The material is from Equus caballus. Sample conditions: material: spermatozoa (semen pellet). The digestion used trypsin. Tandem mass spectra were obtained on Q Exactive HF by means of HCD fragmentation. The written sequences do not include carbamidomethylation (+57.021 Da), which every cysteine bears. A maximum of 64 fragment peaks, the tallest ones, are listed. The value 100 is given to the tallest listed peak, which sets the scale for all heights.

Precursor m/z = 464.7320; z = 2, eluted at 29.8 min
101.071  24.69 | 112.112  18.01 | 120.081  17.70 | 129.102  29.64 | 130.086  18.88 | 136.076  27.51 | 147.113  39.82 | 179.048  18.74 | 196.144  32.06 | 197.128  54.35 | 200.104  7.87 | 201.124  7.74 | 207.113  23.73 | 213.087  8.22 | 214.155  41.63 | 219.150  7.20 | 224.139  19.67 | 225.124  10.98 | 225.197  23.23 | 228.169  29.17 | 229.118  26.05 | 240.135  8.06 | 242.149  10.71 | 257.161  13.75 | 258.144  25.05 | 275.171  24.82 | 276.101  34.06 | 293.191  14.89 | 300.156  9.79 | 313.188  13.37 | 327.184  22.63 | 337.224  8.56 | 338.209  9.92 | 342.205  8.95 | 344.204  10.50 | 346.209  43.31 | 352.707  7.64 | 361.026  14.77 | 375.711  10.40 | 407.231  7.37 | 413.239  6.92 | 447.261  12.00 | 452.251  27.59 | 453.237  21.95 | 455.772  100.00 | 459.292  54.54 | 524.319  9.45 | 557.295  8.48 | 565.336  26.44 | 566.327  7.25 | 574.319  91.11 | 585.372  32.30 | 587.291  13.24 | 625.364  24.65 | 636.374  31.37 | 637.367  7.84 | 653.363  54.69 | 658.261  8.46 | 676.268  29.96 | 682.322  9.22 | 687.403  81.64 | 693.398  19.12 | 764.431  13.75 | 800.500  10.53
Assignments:
m/z 179.05: y(1)
m/z 276.10: y(2)
m/z 676.27: y(5)
m/z 524.32: b(4)
m/z 653.36: b(5)
m/z 327.18: b(5) 2+
m/z 375.71: b(6) 2+
m/z 658.26: y(5)-H2O
m/z 112.11: a(1)
m/z 225.20: a(2)
m/z 625.36: a(5)
Putative peptide: (+26)-IIRDEPC
Estimated confidence: medium, 75%
Close rivals: n/a
Neutral mass: 927.449 Da